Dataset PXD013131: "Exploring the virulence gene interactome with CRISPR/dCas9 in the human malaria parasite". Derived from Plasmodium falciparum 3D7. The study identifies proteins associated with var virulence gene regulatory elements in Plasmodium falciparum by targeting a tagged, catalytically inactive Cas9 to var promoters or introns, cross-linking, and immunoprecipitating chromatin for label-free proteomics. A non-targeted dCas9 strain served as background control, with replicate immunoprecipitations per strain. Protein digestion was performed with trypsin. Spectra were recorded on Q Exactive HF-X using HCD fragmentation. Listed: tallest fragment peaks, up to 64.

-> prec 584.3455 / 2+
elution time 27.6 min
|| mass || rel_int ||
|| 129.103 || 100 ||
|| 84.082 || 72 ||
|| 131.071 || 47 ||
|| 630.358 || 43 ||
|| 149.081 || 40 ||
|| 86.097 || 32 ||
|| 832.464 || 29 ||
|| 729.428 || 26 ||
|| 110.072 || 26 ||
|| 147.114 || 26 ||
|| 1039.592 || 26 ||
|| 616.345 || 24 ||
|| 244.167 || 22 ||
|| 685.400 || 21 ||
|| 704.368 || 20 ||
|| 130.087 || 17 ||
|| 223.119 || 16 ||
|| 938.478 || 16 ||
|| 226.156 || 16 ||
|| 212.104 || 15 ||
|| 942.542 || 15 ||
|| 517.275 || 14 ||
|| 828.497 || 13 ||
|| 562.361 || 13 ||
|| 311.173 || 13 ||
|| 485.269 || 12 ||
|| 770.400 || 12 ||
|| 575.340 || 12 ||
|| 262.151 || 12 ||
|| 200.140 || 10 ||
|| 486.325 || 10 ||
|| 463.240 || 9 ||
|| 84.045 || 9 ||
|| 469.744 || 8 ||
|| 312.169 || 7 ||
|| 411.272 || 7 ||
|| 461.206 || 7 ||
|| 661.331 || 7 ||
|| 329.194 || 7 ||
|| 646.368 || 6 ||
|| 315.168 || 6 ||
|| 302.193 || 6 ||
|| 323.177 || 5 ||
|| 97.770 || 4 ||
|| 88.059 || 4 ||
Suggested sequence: KPNVIVSTPGR
How sure: 99%
Other candidates: none found
Chemical formula: C51H90N16O15; Monoisotopic mass: 1166.6772 Da; Error: -0.6 ppm; Observed mass: 1166.676 Da; Order not fixed by the main ion series: S7-T8, P9-R11
Fragment assignments:
imm. K-NH3	84.082
imm. L/I	86.097
y7	729.428
y10	1039.592
y6	616.345
b2	226.156
y9	942.542
y5	517.275
y8	828.497
int PNV	311.173
prec-H2O 2+	575.340
y3-NH3	312.169
y3	329.194